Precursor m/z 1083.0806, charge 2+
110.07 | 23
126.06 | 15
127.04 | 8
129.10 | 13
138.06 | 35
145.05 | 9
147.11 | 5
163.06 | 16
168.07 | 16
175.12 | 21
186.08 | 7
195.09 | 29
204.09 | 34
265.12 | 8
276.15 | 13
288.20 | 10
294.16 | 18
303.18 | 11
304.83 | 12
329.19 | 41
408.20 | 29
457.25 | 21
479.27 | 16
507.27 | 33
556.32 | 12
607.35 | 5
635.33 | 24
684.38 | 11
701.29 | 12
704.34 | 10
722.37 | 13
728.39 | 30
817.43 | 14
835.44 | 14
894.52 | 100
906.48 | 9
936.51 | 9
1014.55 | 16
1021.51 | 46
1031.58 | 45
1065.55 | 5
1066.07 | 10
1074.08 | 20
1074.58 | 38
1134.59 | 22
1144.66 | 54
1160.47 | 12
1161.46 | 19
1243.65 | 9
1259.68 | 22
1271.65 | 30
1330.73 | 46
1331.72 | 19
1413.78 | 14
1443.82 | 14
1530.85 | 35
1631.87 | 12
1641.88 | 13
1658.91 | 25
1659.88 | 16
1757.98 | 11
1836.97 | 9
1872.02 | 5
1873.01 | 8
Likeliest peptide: HGVNVQSIADIHPIQVQPGR
How sure: 0.99
Elemental formula: C94H153N31O28
Precursor mass error: -1.6 ppm
Matched intensity: 72%
Bond coverage: 17 of 19
From protein: Phosphorylase b kinase regulatory subunit alpha, liver isoform (PHKA2, P46019)
Residues: 458-477
Species: Homo sapiens
Neutral mass: 2164.147 Da
Peak annotations: 110.07 -> imm H, 175.12 -> y1, 195.09 -> b2, 276.15 -> b3-H2O, 294.16 -> b3, 329.19 -> y3, 408.20 -> b4, 457.25 -> y4, 479.27 -> a5, 507.27 -> b5, 556.32 -> y5, 635.33 -> b6, 684.38 -> y6, 722.37 -> b7, 817.43 -> b8-H2O, 835.44 -> b8, 894.52 -> y8, 906.48 -> b9, 936.51 -> y17++, 1014.55 -> y19++, 1021.51 -> b10, 1031.58 -> y9, 1074.08 -> prec-H2O++, 1074.58 -> prec-NH3++, 1134.59 -> b11, 1144.66 -> y10, 1243.65 -> a12, 1259.68 -> y11, 1271.65 -> b12, 1330.73 -> y12, 1443.82 -> y13, 1530.85 -> y14, 1641.88 -> y15-NH3, 1658.91 -> y15, 1757.98 -> y16, 1836.97 -> b17, 1872.02 -> y17, 1873.01 -> y17 13C

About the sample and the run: The sample derives from Homo sapiens. The sample: material: liver tissue; method: LC-MS/MS, Q Exactive HF. enzyme=trypsin. The fragments were produced by HCD.